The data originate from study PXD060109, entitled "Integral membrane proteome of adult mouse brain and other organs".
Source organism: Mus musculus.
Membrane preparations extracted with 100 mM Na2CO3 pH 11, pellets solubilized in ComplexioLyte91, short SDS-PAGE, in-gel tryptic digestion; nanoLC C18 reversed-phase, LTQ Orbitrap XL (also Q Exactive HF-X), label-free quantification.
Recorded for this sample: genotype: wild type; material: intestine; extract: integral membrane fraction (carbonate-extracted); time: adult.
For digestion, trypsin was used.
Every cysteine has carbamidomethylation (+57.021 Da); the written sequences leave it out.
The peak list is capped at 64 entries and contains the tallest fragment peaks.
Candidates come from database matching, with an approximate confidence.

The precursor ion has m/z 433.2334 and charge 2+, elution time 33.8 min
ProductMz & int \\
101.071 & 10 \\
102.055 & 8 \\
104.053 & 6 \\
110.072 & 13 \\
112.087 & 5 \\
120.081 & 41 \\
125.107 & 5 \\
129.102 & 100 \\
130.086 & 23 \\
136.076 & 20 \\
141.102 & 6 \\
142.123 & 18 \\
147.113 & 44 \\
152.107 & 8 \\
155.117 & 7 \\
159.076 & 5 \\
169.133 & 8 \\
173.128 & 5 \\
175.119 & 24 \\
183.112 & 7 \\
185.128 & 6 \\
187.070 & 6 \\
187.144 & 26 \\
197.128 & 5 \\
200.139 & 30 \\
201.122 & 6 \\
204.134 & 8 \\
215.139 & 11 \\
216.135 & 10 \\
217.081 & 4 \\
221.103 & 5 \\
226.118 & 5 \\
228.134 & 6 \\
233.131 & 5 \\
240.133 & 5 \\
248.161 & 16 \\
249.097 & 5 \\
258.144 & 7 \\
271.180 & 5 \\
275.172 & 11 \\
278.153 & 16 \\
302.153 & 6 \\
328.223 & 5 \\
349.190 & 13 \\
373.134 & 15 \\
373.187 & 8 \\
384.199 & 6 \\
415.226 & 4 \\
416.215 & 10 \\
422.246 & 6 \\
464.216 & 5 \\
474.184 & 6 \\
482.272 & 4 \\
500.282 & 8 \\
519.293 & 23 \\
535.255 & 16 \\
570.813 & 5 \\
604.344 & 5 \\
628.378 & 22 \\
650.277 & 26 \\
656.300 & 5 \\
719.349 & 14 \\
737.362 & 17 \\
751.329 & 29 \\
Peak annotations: 129.102 = y1-H2O, 147.113 = y1, 120.081 = imm F, 130.086 = y1-NH3, 519.293 = y4, 737.362 = y6, 719.349 = b6, 275.172 = y2, 216.135 = b2, 101.071 = imm Q, 373.187 = internal PFQ, 258.144 = y2-NH3, 104.053 = imm M, 422.246 = y3
Rank 1: KSMPFQK (firm)
Chemical formula: C39H64N10O10S; Error: -0.6 ppm; Bonds covered: 6 of 6; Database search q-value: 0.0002; Measured neutral mass: 864.452 Da; Residues the ladder does not order: none